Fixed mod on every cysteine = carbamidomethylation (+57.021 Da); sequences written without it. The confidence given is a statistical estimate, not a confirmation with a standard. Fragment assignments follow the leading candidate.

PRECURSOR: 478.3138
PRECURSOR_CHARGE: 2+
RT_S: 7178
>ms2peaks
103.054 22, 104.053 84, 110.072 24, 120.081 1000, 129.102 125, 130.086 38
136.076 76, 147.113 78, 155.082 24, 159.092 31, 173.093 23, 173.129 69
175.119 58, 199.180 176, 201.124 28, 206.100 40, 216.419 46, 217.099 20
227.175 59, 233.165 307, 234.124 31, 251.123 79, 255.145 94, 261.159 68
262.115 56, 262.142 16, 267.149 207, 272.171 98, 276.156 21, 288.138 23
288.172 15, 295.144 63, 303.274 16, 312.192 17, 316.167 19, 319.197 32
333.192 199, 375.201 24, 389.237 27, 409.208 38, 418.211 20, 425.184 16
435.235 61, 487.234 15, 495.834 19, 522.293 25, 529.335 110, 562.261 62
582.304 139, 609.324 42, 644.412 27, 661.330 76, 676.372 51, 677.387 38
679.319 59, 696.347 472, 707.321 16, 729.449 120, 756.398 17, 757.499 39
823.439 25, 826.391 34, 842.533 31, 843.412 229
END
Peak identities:
m/z 199.180: a2
m/z 129.102: y1-H2O
m/z 729.449: y7
m/z 529.335: y5
m/z 147.113: y1
m/z 227.175: b2
m/z 130.086: y1-NH3
m/z 319.197: y3
m/z 842.533: y8
m/z 201.124: y2-NH3
Possible peptides:
1. ILSLPITAK (70%)
Neutral mass: 954.613 Da

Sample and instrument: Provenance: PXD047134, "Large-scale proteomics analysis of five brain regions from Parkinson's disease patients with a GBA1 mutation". The sample was obtained from Homo sapiens. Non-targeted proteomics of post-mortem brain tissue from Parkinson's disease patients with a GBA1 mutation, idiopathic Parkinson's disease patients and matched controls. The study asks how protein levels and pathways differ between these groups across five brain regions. Sample conditions: material: brain tissue; clinical group: control. Cleavage enzyme: trypsin. Measured on Q Exactive HF (HCD).